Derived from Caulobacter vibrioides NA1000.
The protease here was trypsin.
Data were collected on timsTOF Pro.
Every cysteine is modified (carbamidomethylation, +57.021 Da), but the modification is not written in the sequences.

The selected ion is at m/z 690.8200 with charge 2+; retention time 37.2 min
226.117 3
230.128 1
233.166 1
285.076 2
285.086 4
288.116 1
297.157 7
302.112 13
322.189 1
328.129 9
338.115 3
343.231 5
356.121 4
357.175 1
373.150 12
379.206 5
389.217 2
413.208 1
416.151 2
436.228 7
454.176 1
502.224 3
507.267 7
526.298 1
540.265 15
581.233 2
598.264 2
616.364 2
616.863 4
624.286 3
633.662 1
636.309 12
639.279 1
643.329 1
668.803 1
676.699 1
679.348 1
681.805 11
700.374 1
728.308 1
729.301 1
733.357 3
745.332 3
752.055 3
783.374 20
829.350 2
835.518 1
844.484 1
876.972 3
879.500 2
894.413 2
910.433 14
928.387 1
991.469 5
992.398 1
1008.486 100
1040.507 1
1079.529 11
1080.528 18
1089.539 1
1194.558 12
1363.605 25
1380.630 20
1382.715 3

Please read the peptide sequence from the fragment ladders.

A neutral mass of 1379.625 Da follows from the precursor at m/z 690.8200 with charge 2+.

Series: y; read from: C-terminus; start: water plus a proton (19.018):
y2 322.189: +303.171 = possibly F + R (order not shown)
y3 379.206: +57.017 = G
y4 436.228: +57.022 = G
y5 507.267: +71.039 = A
y6 636.309: +129.042 = E
y7 783.374: +147.065 = F
y9 1008.486: +225.112 = possibly P + Q (order not shown)
y10 1079.529: +71.043 = A
y11 1194.558: +115.029 = D
Beyond the last y ion, up to the whole peptide (MH+): 186.07 = W

b ladder from the N-terminus, baseline proton = 1.007:
b2 302.112: +301.105 = possibly D + W (order not shown)
b3 373.150: +71.038 = A
b5 598.264: +225.114 = possibly P + Q (order not shown)
b6 745.332: +147.068 = F

So far the sequence reads WDA{225.114}FEAGG{303.171}, with masses in place of the unread parts.

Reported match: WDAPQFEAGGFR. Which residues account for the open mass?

Gap 225.114 -> PQ (225.111)
Gap 303.171 -> FR (303.170)
Calculated mass 1379.626 Da; observed 1379.625 Da.

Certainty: very strong, 99%
Ion assignments:
m/z 226.12: PQ internal
m/z 297.16: APQ internal
m/z 302.11: b(2)
m/z 322.19: y(2)
m/z 373.15: b(3)
m/z 379.21: y(3)
m/z 436.23: y(4)
m/z 507.27: y(5)
m/z 540.27: y(10)²⁺
m/z 581.23: b(5)-NH3
m/z 598.26: b(5)
m/z 636.31: y(6)
m/z 681.81: p-H2O²⁺
m/z 728.31: b(6)-NH3
m/z 745.33: b(6)
m/z 783.37: y(7)
m/z 894.41: y(8)-NH3
m/z 928.39: b(8)-NH3
m/z 991.47: y(9)-NH3
m/z 1008.49: y(9)
m/z 1079.53: y(10)
m/z 1194.56: y(11)
m/z 1380.63: p